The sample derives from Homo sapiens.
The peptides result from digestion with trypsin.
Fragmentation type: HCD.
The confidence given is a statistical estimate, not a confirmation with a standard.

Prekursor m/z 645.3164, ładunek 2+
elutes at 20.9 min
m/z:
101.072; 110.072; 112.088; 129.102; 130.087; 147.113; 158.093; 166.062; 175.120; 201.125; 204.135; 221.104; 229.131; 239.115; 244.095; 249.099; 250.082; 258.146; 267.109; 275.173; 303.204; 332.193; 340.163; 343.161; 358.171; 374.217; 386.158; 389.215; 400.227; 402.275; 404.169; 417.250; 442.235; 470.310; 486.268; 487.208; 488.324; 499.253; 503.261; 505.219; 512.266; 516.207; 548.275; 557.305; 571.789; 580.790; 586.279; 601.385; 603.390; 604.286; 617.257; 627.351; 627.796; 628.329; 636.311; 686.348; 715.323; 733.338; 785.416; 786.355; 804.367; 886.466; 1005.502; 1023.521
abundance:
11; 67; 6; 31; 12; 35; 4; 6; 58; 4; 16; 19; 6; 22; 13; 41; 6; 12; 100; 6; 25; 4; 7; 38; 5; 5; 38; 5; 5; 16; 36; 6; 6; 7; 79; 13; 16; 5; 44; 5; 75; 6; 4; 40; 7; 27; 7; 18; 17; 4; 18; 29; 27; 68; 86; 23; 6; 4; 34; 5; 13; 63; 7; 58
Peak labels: 147.113: y1; 275.173: y2; 332.193: y3; 389.215: y4; 486.268: y5; 557.305: y6; 686.348: y7; 785.416: y8; 886.466: y9; 1023.521: y10; 512.266: y10++; 580.790: y11++; 267.109: b2; 404.169: b3; 505.219: b4; 604.286: b5; 804.367: b7; 129.102: y1-H2O; 130.087: y1-NH3; 258.146: y2-NH3; 503.261: y10-H2O++; 571.789: y11-H2O++; 249.099: b2-H2O; 386.158: b3-H2O; 487.208: b4-H2O; 586.279: b5-H2O; 715.323: b6-H2O; 786.355: b7-H2O; 239.115: a2; 636.311: precursor-H2O++; 201.125: internal TV; 340.163: internal PGGQ; 101.072: immonium Q; 110.072: immonium H
Top hit: EHHTVEAPGGQK
Estimated probability: 0.99
Modified residues: none
Chemical formula: C54H84N18O19
Monoisotopic mass: 1288.6160 Da
Precursor mass error: +1.7 ppm
Explained intensity: 69%
Measured neutral mass: 1288.618 Da
Residues the ladder does not order: none